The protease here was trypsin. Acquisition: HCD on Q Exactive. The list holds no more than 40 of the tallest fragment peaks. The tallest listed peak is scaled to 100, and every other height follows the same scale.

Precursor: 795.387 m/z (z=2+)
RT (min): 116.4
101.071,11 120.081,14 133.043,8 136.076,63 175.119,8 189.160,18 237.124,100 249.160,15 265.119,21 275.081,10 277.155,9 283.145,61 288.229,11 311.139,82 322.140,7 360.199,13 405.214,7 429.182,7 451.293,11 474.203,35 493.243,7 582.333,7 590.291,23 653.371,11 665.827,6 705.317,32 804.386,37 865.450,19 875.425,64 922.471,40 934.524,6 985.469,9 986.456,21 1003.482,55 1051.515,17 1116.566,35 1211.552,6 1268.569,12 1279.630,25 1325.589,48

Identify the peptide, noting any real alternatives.
1) YFYLQAVDTEGQR: almost certain

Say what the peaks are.
imm Q at 101.071 | imm F at 120.081 | imm Y at 136.076 | y1 at 175.119 | int(YL-CO) at 249.160 | int(YL) at 277.155 | a2 at 283.145 | b2 at 311.139 | y3 at 360.199 | int(YLQ) at 405.214 | b3 at 474.203 | y9-H2O^2 at 493.243 | y5 at 590.291 | y6 at 705.317 | y7 at 804.386 | y8 at 875.425 | y9-H2O at 985.469 | y9-NH3 at 986.456 | y9 at 1003.482 | y10 at 1116.566 | y11 at 1279.630

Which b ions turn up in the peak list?
b2 and b3.

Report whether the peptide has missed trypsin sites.
No missed sites.

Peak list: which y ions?
y1, y3, y5, y6, y7, y8, y9, y10 and y11.

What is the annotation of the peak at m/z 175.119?
The annotation at m/z 175.119 is y1, which stands for the last residue (R), charge 1+.